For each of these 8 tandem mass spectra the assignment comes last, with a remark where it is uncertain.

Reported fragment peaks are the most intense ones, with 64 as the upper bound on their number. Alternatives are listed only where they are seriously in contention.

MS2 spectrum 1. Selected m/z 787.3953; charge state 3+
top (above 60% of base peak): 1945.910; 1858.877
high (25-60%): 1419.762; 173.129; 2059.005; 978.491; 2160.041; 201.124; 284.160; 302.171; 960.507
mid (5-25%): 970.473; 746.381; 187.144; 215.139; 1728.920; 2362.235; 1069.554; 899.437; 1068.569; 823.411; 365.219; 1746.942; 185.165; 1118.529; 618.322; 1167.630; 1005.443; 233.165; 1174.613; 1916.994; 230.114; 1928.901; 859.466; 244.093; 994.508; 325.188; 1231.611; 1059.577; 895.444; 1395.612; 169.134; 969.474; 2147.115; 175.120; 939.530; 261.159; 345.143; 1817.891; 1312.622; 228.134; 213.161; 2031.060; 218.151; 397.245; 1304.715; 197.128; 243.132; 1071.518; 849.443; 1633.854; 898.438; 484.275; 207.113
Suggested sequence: SLTLSPD[-18.0106]DNMHVEGFALSVFAK [20%]; alternatively SLTLSPDD[-18.0106]NMHVEGFALSVFAK [20%]; alternatively something else [60%]
Same sequence; the site is what is uncertain.
Fragment matches (top candidate): 173.129 -> a2, 187.144 -> int(LT-CO), 197.128 -> int(LT-H2O), 201.124 -> b2, 215.139 -> int(LT), 218.151 -> y2, 284.160 -> b3-H2O, 302.171 -> b3, 365.219 -> y3, 397.245 -> b4-H2O, 484.275 -> b5-H2O, 939.530 -> y9, 1068.569 -> y10, 1071.518 -> y20-H2O++, 1167.630 -> y11, 1304.715 -> y12, 1858.877 -> y17, 1928.901 -> y18-NH3, 1945.910 -> y18, 2059.005 -> y19, 2160.041 -> y20

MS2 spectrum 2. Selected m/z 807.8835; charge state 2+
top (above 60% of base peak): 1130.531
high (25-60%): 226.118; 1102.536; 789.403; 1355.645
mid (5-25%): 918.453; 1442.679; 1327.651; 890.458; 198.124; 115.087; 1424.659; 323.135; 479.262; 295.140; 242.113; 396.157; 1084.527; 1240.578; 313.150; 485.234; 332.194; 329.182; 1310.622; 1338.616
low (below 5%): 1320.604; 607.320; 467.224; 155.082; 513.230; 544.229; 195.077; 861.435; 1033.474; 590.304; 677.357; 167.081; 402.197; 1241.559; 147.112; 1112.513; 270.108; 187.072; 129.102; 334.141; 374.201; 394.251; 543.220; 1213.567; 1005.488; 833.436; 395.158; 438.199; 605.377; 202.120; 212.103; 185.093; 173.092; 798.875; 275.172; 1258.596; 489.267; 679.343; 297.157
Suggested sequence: ATSPQPDGPSSTGGS[+27.9949]LK [80%]; alternatively something else [20%]
Fragment matches: 129.102 -> y1-H2O, 147.112 -> y1, 155.082 -> b2-H2O, 167.081 -> int(SP-H2O), 173.092 -> b2, 185.093 -> int(SP), 198.124 -> int(PQ-CO), 226.118 -> int(PQ), 242.113 -> b3-H2O, 270.108 -> int(PDG), 295.140 -> int(SPQ-H2O), 313.150 -> int(SPQ), 438.199 -> int(PQPD), 467.224 -> b5-H2O, 485.234 -> b5, 489.267 -> y5, 677.357 -> y7, 798.875 -> precursor-H2O++, 861.435 -> y9, 918.453 -> y10, 1033.474 -> y11, 1112.513 -> y12-H2O, 1130.531 -> y12, 1240.578 -> y13-H2O, 1241.559 -> y13-NH3, 1258.596 -> y13, 1338.616 -> y14-NH3, 1355.645 -> y14, 1424.659 -> y15-H2O, 1442.679 -> y15

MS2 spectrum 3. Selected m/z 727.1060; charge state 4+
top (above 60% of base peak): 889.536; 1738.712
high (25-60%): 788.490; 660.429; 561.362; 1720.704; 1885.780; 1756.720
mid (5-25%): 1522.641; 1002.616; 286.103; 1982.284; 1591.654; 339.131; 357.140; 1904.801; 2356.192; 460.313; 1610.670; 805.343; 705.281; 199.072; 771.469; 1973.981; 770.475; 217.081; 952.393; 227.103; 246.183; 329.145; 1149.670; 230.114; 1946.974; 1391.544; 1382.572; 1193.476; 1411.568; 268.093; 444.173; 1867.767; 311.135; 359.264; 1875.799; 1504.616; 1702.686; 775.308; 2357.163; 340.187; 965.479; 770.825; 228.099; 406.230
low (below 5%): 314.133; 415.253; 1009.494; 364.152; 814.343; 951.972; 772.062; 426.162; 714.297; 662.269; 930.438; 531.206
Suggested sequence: ESSASSPELATEESISEFLTQVTTLVK, carrying a sodium ion in place of a proton (+21.982 Da) at an undetermined site [90%]
Fragment matches: 199.072 -> b2-H2O, 217.081 -> b2, 227.103 -> int(PE), 230.114 -> int(TQ), 246.183 -> y2, 286.103 -> b3-H2O, 314.133 -> int(SPE), 340.187 -> int(PEL), 357.140 -> b4-H2O, 359.264 -> y3, 364.152 -> int(SEF), 415.253 -> int(VTTL), 444.173 -> b5-H2O, 460.313 -> y4, 531.206 -> b6-H2O, 561.362 -> y5, 660.429 -> y6, 770.475 -> y7-H2O, 771.469 -> y7-NH3, 775.308 -> b8, 788.490 -> y7, 889.536 -> y8, 965.479 -> y17-NH3++, 1002.616 -> y9, 1149.670 -> y10, 1522.641 -> b15-H2O, 1738.712 -> b17-H2O, 1756.720 -> b17, 1885.780 -> b18-H2O, 1946.974 -> y17, 2357.163 -> y21

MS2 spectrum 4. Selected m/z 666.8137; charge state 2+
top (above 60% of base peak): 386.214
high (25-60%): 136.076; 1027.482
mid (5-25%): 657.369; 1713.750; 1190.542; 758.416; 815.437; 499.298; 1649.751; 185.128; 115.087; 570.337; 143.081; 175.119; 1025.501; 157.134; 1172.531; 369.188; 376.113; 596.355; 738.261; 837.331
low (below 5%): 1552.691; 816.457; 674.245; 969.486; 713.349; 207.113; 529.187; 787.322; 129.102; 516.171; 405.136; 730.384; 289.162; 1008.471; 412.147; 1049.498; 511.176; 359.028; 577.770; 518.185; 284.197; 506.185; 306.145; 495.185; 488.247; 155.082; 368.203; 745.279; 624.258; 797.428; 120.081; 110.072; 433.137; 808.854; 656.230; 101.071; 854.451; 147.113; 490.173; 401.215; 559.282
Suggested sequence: AAYDN[-17.0265]GTSAIPNR [75%]; alternatively something else [25%]
Fragment matches: 115.087 -> a2, 136.076 -> Imm-Y, 143.081 -> b2, 157.134 -> int(AI-CO), 175.119 -> y1, 185.128 -> int(AI), 289.162 -> y2, 306.145 -> b3, 368.203 -> y3-H2O, 369.188 -> y3-NH3, 376.113 -> int(YDN[-17.0265]), 386.214 -> y3, 433.137 -> int(YDN[-17.0265]G), 499.298 -> y4, 518.185 -> b5, 570.337 -> y5, 657.369 -> y6, 745.279 -> b8-H2O, 758.416 -> y7, 797.428 -> y8-H2O, 815.437 -> y8, 1027.482 -> y10, 1172.531 -> y11-H2O, 1190.542 -> y11

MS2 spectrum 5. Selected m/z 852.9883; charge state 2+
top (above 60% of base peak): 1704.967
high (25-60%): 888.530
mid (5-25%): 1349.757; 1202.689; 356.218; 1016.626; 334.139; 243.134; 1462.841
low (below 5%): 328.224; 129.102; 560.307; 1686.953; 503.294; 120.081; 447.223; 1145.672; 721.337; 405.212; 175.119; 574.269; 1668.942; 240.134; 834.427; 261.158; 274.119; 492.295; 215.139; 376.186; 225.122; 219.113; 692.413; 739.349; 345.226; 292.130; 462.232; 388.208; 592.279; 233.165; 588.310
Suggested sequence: [+27.9949]-TLLFGEKPVTVFGIR [80%]; alternatively T[+27.9949]LLFGEKPVTVFGIR [10%]
Same sequence; the site is what is uncertain.
Fragment matches (top candidate): 120.081 -> Imm-F, 175.119 -> y1, 215.139 -> a2, 225.122 -> b2-H2O, 233.165 -> int(LF-CO), 243.134 -> b2, 261.158 -> int(LF), 328.224 -> a3, 334.139 -> int(FGE), 345.226 -> y3, 356.218 -> b3, 405.212 -> int(TVFG), 447.223 -> int(LFGE), 462.232 -> int(FGEK), 492.295 -> y4, 560.307 -> b5, 692.413 -> y6, 888.530 -> y8, 1016.626 -> y9, 1145.672 -> y10, 1202.689 -> y11, 1349.757 -> y12, 1462.841 -> y13, 1704.967 -> precursor

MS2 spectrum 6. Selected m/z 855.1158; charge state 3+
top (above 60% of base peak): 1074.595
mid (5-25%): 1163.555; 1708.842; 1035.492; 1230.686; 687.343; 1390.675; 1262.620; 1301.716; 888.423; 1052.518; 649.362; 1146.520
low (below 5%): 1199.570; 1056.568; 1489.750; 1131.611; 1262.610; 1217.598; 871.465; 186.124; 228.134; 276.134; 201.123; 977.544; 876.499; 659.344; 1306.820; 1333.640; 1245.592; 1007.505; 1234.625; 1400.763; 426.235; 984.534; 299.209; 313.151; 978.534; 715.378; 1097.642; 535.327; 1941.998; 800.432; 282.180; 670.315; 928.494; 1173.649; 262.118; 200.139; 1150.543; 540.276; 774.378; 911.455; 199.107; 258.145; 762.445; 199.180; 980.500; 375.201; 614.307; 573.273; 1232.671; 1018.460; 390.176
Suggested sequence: [+57.0215]-LKDC[+57.0215]LSNFQVAGVPTNINFLQK [50%]; alternatively LK[+57.0215]DC[+57.0215]LSNFQVAGVPTNINFLQK [25%]; alternatively something else [25%]
Same sequence; the site is what is uncertain.
Fragment matches (top candidate): 199.107 -> b3-NH3++, 200.139 -> int(QV-CO), 201.123 -> int(LS), 228.134 -> int(QV), 258.145 -> y2-NH3, 262.118 -> int(NF), 276.134 -> int(FQ), 282.180 -> b2-NH3, 299.209 -> b2, 313.151 -> int(PTN), 375.201 -> int(FQV), 390.176 -> int(NFQ), 426.235 -> int(PTNI), 535.327 -> y4, 540.276 -> int(PTNIN), 573.273 -> b9-H2O++, 649.362 -> y5, 670.315 -> b5-NH3, 687.343 -> b5, 762.445 -> y6, 774.378 -> b6, 876.499 -> y7, 888.423 -> b7, 977.544 -> y8, 1018.460 -> b8-NH3, 1035.492 -> b8, 1056.568 -> y9-H2O, 1074.595 -> y9, 1146.520 -> b9-NH3, 1163.555 -> b9, 1173.649 -> y10, 1230.686 -> y11, 1234.625 -> a10, 1245.592 -> b10-NH3, 1262.620 -> b10, 1301.716 -> y12, 1333.640 -> b11, 1390.675 -> b12, 1400.763 -> y13, 1489.750 -> b13

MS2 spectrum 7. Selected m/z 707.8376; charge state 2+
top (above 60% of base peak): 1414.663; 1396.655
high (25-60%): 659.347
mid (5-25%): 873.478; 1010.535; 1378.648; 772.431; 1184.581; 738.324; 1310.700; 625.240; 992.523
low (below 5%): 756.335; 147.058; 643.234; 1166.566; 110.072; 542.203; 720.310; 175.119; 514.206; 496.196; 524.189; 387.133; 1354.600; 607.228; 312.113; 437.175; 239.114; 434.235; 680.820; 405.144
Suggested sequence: ETC[+71.0371]HTLPQSATR [90%]
Modified residues: propionamide on C3
Monoisotopic mass: 1413.6671 Da
Intensity explained: 43%
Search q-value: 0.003
Fragment matches: 110.072 -> Imm-H, 175.119 -> y1, 239.114 -> int(HT), 312.113 -> int(C[+71.0371]H), 387.133 -> b3-H2O, 405.144 -> b3, 434.235 -> y4, 514.206 -> a4, 524.189 -> b4-H2O, 542.203 -> b4, 625.240 -> b5-H2O, 659.347 -> y6, 738.324 -> b6-H2O, 756.335 -> b6, 772.431 -> y7, 873.478 -> y8, 992.523 -> y9-H2O, 1010.535 -> y9, 1166.566 -> y10-H2O, 1184.581 -> y10

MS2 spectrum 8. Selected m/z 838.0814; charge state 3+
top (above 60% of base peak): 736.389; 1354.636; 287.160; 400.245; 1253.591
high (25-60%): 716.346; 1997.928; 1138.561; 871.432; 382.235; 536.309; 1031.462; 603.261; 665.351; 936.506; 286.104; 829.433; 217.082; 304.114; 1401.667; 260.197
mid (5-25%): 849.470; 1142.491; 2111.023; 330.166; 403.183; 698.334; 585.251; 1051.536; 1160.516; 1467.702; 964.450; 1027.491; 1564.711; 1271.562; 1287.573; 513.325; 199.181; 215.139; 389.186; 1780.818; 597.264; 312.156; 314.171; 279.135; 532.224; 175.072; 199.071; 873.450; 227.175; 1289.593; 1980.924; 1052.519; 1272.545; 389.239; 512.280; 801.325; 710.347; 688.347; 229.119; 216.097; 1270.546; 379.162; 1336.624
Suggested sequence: SSEVEALISEITDSS[+27.9949]SIAEFELK [85%]; alternatively something else [15%]
Modified residues: formylation on S15
Monoisotopic mass: 2511.2116 Da
Intensity explained: 57%
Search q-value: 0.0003
Fragment matches: 175.072 -> b2, 199.071 -> int(SE-H2O), 199.181 -> int(LI-CO), 215.139 -> int(IT), 217.082 -> int(SE), 227.175 -> int(LI), 229.119 -> int(EV), 260.197 -> y2, 286.104 -> b3-H2O, 304.114 -> b3, 312.156 -> int(ISE-H2O), 314.171 -> int(EAL), 330.166 -> int(ISE), 389.239 -> y3, 403.183 -> b4, 532.224 -> b5, 536.309 -> y4, 585.251 -> b6-H2O, 603.261 -> b6, 665.351 -> y5, 688.347 -> a7, 698.334 -> b7-H2O, 716.346 -> b7, 736.389 -> y6, 829.433 -> b8, 849.470 -> y7, 936.506 -> y8, 1027.491 -> b10-H2O, 1051.536 -> y9, 1138.561 -> y10, 1253.591 -> y11, 1336.624 -> y12-H2O, 1354.636 -> y12

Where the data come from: The specimen is from Arabidopsis thaliana. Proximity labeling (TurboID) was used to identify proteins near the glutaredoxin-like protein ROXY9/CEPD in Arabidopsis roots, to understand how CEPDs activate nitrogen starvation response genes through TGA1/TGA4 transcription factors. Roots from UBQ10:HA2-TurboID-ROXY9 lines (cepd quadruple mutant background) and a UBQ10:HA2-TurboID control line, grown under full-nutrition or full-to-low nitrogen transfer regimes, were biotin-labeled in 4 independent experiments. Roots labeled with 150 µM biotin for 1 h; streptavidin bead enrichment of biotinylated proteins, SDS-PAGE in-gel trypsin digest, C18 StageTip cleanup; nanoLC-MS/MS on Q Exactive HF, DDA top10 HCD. The protein sample was treated with trypsin for digestion. Recorded on Q Exactive HF. These are deconvoluted peaks, so an ion of higher charge, the precursor included, can appear at its 1+ m/z.